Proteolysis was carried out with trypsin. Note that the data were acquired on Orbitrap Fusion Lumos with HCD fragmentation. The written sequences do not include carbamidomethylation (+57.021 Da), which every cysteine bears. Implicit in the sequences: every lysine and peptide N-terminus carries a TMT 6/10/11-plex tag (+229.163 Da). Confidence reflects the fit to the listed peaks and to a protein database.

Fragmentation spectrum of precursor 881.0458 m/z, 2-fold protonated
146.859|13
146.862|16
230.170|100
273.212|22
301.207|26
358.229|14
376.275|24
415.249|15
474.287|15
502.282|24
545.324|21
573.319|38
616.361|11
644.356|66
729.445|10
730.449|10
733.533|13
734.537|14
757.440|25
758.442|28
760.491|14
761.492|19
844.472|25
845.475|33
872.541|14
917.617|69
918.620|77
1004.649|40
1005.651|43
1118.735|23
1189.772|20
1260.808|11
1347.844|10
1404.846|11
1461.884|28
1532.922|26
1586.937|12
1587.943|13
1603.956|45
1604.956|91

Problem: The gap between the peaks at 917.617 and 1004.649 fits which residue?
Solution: Measured gap 87.032 versus residue mass 87.032: a match to serine (S).

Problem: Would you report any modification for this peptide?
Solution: No modification to report.

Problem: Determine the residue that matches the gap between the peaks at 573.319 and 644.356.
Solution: The separation is 71.037, consistent with alanine (A) at residue mass 71.037.

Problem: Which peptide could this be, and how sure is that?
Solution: AGGSAALSPSKK, probability 99%

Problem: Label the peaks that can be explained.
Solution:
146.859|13 none
146.862|16 none
230.170|100 cleaved tag
273.212|22 a1
301.207|26 b1
358.229|14 b2
376.275|24 y1
415.249|15 b3
474.287|15 a4
502.282|24 b4
545.324|21 a5
573.319|38 b5
616.361|11 a6
644.356|66 b6
729.445|10 a7
730.449|10 none
733.533|13 y2
734.537|14 none
757.440|25 b7
758.442|28 none
760.491|14 none
761.492|19 none
844.472|25 b8
845.475|33 none
872.541|14 none
917.617|69 y4
918.620|77 y4 13C
1004.649|40 y5
1005.651|43 y5 13C
1118.735|23 none
1189.772|20 none
1260.808|11 none
1347.844|10 none
1404.846|11 none
1461.884|28 none
1532.922|26 none
1586.937|12 none
1587.943|13 none
1603.956|45 none
1604.956|91 none

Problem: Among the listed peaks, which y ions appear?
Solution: y1, y2, y4 and y5.

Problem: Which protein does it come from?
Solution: Histone H1.10 (H1-10, Q92522, Homo sapiens), residues 24 to 35; number of other genes with the same peptide: 1.

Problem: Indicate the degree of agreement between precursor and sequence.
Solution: The error is +0.3 ppm, given a calculated m/z of 881.0455.

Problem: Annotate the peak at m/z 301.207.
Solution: What appears at m/z 301.207 is b1, namely the first residue (A), charge 1+.